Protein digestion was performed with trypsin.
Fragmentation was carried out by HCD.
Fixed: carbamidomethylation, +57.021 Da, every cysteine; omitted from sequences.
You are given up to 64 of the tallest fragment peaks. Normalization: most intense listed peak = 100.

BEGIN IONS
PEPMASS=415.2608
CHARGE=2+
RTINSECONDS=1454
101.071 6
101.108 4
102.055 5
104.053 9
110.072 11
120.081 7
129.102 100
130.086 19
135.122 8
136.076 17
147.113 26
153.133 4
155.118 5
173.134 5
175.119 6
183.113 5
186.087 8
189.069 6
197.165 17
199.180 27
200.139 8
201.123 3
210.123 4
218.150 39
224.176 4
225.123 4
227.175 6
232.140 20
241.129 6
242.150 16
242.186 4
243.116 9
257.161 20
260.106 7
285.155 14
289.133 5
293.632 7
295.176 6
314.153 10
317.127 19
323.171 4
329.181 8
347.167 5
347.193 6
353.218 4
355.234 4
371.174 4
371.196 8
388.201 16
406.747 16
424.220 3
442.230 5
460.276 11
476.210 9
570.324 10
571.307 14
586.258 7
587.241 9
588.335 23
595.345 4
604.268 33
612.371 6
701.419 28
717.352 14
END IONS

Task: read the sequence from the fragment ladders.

The precursor, m/z 415.2608 with charge state 2+, has neutral mass 828.507 Da.

y ions read from the C-terminal end; the starting point is water plus a proton (19.018):
y1 147.113: +128.095 = K
y2 218.150: +71.037 = A
y3 347.193: +129.043 = E
y4 460.276: +113.083 = L/I
y5 588.335: +128.059 = Q
y6 701.419: +113.084 = L/I
Intact peptide (MH+) less the final y ion: 128.10 = K

Series: b; read from: N-terminus; start: a proton (1.007):
b2 242.186: +241.179 = possibly K + L/I
b ion 612.371: +370.185 = a gap that this step does not resolve
Last b ion to whole peptide (MH+, less water): 199.13 = possibly A + K

Peptide match KIQLEAK; calc. mass 828.507 Da. The mass differences alone cannot distinguish L from I.

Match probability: 99%
Peak labels: 129.102 (y1-H2O) | 218.150 (y2) | 701.419 (y6) | 147.113 (y1) | 588.335 (y5) | 130.086 (y1-NH3) | 406.747 (precursor-NH3^2+) | 571.307 (y5-NH3) | 460.276 (y4) | 570.324 (y5-H2O) | 329.181 (y3-H2O) | 200.139 (y2-H2O) | 347.193 (y3) | 101.071 (immonium Q) | 612.371 (b5) | 102.055 (immonium E) | 442.230 (int(QLEA)) | 595.345 (b5-NH3) | 353.218 (b3-NH3) | 101.108 (a1) | 355.234 (int(IQL)) | 242.186 (b2) | 224.176 (b2-H2O) | 201.123 (y2-NH3)